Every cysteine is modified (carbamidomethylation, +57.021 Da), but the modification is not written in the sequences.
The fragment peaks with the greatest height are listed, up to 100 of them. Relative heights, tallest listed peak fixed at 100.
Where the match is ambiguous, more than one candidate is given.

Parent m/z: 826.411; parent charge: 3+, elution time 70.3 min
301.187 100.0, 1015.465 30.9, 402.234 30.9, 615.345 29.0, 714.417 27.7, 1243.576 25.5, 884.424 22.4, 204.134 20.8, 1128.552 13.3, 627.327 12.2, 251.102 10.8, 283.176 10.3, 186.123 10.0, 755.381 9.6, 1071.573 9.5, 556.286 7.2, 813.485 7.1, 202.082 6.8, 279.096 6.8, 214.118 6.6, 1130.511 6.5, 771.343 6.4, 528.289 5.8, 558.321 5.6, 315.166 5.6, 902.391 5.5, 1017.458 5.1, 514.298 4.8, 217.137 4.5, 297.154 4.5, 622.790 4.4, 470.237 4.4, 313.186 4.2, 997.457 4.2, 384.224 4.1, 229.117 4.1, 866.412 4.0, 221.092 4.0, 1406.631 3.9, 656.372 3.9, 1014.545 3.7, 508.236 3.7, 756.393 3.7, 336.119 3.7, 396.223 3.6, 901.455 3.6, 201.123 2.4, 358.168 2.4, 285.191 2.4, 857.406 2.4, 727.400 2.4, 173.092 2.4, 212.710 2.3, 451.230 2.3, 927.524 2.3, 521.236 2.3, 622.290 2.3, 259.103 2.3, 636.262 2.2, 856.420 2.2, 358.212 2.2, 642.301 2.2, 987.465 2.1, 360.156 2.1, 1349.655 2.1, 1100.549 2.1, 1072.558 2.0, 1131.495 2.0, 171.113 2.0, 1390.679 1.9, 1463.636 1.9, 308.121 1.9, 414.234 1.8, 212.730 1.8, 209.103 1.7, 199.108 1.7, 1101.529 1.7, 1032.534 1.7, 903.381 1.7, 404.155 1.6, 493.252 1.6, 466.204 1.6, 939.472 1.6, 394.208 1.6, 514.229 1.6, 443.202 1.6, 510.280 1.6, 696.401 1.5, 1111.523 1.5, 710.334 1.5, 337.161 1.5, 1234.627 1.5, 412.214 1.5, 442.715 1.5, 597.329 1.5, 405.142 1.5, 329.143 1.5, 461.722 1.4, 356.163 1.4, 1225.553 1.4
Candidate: IGTFHAQEMIDYGSNVVGGVTPGK
P(correct): 0.99
Modifications: none
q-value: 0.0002
Identified fragments:
204.134: y2
301.187: y3
402.234: y4
558.321: y6
615.345: y7
714.417: y8
813.485: y9
927.524: y10
1014.545: y11
1071.573: y12
1234.627: y13
1349.655: y14
171.113: b2
556.286: b5
627.327: b6
755.381: b7
884.424: b8
442.715: b8^2
1015.465: b9
508.236: b9^2
1128.552: b10
1243.576: b11
622.290: b11^2
1406.631: b12
186.123: y2-H2O
283.176: y3-H2O
384.224: y4-H2O
597.329: y7-H2O
696.401: y8-H2O
866.412: b8-H2O
997.457: b9-H2O
1111.523: b10-NH3
1225.553: b11-H2O
528.289: a5
987.465: a9
1100.549: a10
199.108: internal-TP
201.123: internal-VT
202.082: internal-SN
209.103: internal-HA
214.118: internal-NV
221.092: internal-YG
229.117: internal-ID
251.102: internal-DY-CO
259.103: internal-GSN
279.096: internal-DY
308.121: internal-YGS
313.186: internal-NVV
315.166: internal-GGVT
329.143: internal-AQE
336.119: internal-DYG
337.161: internal-HAQ
360.156: internal-MID
443.202: internal-GTFH
466.204: internal-HAQE

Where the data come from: The analysed material came from Hyphomicrobium sp. MC8b. Conditions of this sample: strain: MC8b; material: cells; medium: mineral minimal medium; time: exponential phase; genome: PRJEB40967. The digest was prepared with trypsin. Acquisition was done on Q Exactive HF.